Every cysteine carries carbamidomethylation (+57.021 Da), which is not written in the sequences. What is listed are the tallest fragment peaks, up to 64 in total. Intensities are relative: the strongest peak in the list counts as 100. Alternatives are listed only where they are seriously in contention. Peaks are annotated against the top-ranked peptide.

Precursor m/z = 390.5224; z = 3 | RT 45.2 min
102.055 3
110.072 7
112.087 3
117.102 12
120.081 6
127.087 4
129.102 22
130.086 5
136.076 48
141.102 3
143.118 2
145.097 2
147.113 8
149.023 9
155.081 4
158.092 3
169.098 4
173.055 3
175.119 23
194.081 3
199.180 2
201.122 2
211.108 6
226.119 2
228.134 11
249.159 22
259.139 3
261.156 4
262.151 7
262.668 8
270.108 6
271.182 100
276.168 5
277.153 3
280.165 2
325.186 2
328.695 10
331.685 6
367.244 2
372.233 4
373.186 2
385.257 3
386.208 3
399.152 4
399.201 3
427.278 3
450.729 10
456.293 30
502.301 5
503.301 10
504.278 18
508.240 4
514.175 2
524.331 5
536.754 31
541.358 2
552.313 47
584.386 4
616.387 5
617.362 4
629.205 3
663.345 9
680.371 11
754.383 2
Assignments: 175.119 [y1 +R], 541.358 [y4 +PLR], 271.182 [y4^2+], 328.695 [y5^2+ +D], 386.208 [y6^2+ +D], 450.729 [y7^2+ +E], 508.240 [y8^2+ +D], 536.754 [y9^2+ +G], 155.081 [b2 +PG], 270.108 [b3 +D], 399.152 [b4 +E], 514.175 [b5 +D], 629.205 [b6 +D], 158.092 [y1-NH3], 427.278 [y3-NH3], 524.331 [y4-NH3], 262.668 [y4-NH3^2+], 754.383 [y6-NH3], 127.087 [a2], 367.244 [PLR internal], 102.055 [imm E], 112.087 [imm R-NH3]
Top candidate: PGDEDDPLRR (very high, 99%)
Mods: none
Monoisotopic mass: 1168.5473 Da
Cleavages seen: 7 of 9
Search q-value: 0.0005
Protein's organism: Mus musculus
Termini: one end was not made by the enzyme

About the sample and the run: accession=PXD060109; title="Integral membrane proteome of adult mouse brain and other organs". The sample was taken from Mus musculus. The sample: genotype: wild type; material: heart; extract: integral membrane fraction (carbonate-extracted); time: adult. The peptides come from proteins digested with trypsin.